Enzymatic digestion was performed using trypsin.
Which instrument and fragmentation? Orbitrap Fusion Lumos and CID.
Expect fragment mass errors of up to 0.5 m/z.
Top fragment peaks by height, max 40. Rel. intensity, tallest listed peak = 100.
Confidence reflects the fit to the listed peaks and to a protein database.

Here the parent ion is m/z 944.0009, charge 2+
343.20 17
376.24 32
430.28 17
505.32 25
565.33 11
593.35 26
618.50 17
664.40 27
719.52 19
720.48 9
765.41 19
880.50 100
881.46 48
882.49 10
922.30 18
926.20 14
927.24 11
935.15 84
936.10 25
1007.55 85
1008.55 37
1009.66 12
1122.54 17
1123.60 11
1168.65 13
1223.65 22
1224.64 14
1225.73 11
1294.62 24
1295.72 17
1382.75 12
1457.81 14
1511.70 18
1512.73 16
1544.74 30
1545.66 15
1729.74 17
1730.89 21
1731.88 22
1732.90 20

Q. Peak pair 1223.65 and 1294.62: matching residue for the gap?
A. The peaks are 70.97 apart, matching alanine (A) with residue mass 71.04.

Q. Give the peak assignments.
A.
376.24	y1
505.32	y2
618.50	y3
719.52	y4
1007.55	y6
1122.54	y7
1223.65	y8
1294.62	y9
1457.81	y10
1544.74	y11
343.20	b1
430.28	b2
593.35	b3
664.40	b4
765.41	b5
880.50	b6
1168.65	b8
1382.75	b10
1511.70	b11
565.33	a3
935.15	p-H2O 2+
720.48	y4 13C
881.46	b6 13C
1008.55	y6 13C
1123.60	y7 13C
1224.64	y8 13C
1295.72	y9 13C
1512.73	b11 13C
1545.66	y11 13C

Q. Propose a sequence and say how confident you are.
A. [+229.1629]-LSYATDC[+57.0215]QTIEK[+229.1629]
Chance of being right: 99%

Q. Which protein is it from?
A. Aminotransferase (Synpcc7942_2545, Q31K44), residues 364 to 375.

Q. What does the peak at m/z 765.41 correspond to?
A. Identity of m/z 765.41: b5 - the first 5 residues (LSYAT), charge 1+.